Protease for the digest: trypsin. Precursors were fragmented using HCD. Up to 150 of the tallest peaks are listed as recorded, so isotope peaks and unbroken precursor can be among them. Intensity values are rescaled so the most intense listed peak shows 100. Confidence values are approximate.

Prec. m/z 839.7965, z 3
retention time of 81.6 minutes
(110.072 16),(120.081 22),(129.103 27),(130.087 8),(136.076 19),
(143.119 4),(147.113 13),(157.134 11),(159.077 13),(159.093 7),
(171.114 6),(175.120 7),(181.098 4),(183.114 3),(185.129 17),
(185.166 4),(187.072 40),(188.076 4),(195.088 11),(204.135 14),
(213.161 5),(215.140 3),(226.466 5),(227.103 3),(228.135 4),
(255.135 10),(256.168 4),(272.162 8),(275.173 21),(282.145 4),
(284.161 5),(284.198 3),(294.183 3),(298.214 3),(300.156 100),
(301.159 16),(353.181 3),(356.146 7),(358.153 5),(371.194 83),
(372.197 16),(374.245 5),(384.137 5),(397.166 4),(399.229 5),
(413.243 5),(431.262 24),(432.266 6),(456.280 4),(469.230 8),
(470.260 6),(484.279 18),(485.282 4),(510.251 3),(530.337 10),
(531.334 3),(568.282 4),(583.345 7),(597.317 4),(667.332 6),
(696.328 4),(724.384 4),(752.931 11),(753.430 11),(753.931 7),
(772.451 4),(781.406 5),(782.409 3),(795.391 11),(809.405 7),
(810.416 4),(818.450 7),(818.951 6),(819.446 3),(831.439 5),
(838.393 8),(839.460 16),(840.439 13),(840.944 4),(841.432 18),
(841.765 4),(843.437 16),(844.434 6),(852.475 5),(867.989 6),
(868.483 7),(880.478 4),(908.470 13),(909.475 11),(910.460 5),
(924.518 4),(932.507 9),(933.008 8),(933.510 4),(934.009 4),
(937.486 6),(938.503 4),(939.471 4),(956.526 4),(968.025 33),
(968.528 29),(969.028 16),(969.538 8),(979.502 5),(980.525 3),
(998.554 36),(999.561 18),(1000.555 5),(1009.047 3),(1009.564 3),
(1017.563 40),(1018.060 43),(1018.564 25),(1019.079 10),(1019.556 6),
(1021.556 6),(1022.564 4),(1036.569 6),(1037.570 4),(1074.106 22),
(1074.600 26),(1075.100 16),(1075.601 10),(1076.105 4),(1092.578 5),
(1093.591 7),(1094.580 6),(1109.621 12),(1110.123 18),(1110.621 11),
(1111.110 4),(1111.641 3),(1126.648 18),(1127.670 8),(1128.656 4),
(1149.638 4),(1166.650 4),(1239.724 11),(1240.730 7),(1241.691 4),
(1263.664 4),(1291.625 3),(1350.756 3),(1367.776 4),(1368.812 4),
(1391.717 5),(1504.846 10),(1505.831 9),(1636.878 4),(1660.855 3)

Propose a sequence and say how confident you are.
1. DALAIVAEVMHQIKPEEIVGVAGK (confidence 0.99)

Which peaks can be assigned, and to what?
110.072: imm H; 129.103: y1-H2O; 130.087: y1-NH3; 143.119: VA-CO internal; 147.113: y1; 157.134: AL-CO internal; 159.077: a2; 171.114: VA internal; 185.129: AL internal; 185.166: IV-CO internal; 187.072: b2; 188.076: b2 M+1; 204.135: y2; 213.161: IV internal; 227.103: PE internal; 228.135: GVA internal; 256.168: ALA internal; 272.162: a3; 275.173: y3; 282.145: b3-H2O; 284.198: AIV internal; 298.214: LAI internal; 300.156: b3; 301.159: b3 M+1; 353.181: b4-H2O; 356.146: PEE internal; 371.194: b4; 372.197: b4 M+1; 374.245: y4; 397.166: MHQ internal; 413.243: IVAE internal; 431.262: y5; 432.266: y5 M+1; 456.280: a5; 469.230: PEEI internal; 484.279: b5; 485.282: b5 M+1; 510.251: MHQI internal; 530.337: y6; 583.345: b6; 752.931: y14^2+; 753.430: y14^2+ M+1; 753.931: y14^2+ M+2; 772.451: y8; 818.450: y15^2+; 818.951: y15^2+ M+1; 819.446: y15^2+ M+2; 867.989: y16^2+; 868.483: y16^2+ M+1; 932.507: y17^2+; 933.008: y17^2+ M+1; 933.510: y17^2+ M+2; 934.009: y17^2+ M+3; 968.025: y18^2+; 968.528: y18^2+ M+1; 969.028: y18^2+ M+2; 998.554: y10; 999.561: y10 M+1; 1000.555: y10 M+2; 1017.563: y19^2+; 1018.060: y19^2+ M+1; 1018.564: y19^2+ M+2; 1074.106: y20^2+; 1074.600: y20^2+ M+1; 1075.100: y20^2+ M+2; 1075.601: y20^2+ M+3; 1109.621: y21^2+; 1110.123: y21^2+ M+1; 1110.621: y21^2+ M+2; 1126.648: y11; 1239.724: y12; 1240.730: y12 M+1; 1350.756: y13-NH3; 1504.846: y14

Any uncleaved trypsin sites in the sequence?
No.

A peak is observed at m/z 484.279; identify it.
m/z 484.279 = b5; the first 5 residues (DALAI), charge 1+.

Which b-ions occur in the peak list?
b2, b3, b4, b5 and b6.

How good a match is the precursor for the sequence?
Theory gives m/z 839.7964; the error is then +0.2 ppm.